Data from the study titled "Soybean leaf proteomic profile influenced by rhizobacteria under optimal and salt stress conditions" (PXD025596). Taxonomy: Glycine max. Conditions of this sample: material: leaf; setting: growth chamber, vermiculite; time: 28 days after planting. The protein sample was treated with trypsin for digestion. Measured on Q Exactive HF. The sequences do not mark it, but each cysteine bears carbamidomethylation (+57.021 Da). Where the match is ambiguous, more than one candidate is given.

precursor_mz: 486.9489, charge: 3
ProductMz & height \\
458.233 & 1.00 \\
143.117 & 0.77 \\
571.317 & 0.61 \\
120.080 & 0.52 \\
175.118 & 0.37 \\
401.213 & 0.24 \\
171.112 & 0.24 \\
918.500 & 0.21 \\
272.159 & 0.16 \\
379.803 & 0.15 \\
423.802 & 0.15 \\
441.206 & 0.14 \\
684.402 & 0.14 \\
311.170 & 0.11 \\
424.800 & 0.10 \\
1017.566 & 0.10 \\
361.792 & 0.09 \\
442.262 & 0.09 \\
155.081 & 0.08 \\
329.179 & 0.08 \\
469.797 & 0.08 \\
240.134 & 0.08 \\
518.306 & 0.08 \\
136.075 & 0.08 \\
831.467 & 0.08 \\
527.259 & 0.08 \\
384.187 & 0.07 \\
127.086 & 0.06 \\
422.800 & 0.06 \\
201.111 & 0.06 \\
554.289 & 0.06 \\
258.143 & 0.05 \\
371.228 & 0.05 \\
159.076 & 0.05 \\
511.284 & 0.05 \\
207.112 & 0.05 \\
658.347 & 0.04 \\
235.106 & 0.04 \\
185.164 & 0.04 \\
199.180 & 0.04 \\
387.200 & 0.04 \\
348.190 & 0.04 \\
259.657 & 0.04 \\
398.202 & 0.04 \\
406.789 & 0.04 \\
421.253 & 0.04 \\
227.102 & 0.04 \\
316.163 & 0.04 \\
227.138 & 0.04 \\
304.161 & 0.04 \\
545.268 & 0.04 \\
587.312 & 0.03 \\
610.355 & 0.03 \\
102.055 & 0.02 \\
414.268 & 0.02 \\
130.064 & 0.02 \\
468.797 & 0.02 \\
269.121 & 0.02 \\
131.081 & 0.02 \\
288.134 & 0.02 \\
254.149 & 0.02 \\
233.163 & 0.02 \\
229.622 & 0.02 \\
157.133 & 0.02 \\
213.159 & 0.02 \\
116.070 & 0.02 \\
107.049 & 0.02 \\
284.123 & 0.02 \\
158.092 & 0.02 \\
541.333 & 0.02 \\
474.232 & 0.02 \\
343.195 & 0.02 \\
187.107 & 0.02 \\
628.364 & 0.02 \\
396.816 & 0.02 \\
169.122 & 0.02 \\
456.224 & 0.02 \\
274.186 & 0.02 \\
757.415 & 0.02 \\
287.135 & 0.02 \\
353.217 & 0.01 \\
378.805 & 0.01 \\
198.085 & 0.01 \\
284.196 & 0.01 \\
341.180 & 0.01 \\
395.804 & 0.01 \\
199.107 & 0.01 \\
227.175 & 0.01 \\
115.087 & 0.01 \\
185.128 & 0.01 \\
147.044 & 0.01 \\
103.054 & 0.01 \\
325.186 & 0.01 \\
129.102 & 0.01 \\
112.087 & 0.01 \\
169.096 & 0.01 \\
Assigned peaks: {"imm E": 102.055, "imm R-NH3": 112.087, "imm F": 120.080, "internal GP-CO": 127.086, "internal SA-CO": 131.081, "a2": 143.117, "internal GP": 155.081, "internal AI-CO": 157.133, "y1-NH3": 158.092, "internal SA": 159.076, "internal VS-H2O": 169.096, "b2": 171.112, "y1": 175.118, "internal AI": 185.128, "internal IV-CO": 185.164, "internal VS": 187.107, "internal PE-CO": 199.107, "internal LL-CO": 199.180, "y3 2+": 201.111, "internal SF-CO": 207.112, "internal IV": 213.159, "internal PE": 227.102, "internal LL": 227.175, "y4 2+": 229.622, "internal SF": 235.106, "b3-H2O": 240.134, "internal SAI-H2O": 254.149, "b3": 258.143, "internal SAI": 272.159, "internal GPE": 284.123, "internal AIV": 284.196, "y2-NH3": 287.135, "y2": 304.161, "b4-H2O": 311.170, "b4": 329.179, "internal SFL": 348.190, "internal VSAI": 371.228, "y3-NH3": 384.187, "y3": 401.213, "a5": 414.268, "y4-NH3": 441.206, "b5": 442.262, "y4": 458.233, "b6": 541.333, "y5-NH3": 554.289, "y5": 571.317, "b7-H2O": 610.355, "b7": 628.364, "y6": 684.402, "b8-H2O": 757.415, "y7": 831.467, "y8": 918.500, "y9": 1017.566}
Peptide call: AVSAIVSFLLGPER
Conf.: 99%
Modifications: none | Molecular formula: C67H111N17O19 | Theoretical neutral mass: 1457.8242 Da | Share of listed intensity explained: 78% | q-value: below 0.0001 | Neutral mass: 1457.825 Da | Order not fixed by the main ion series: A1-V2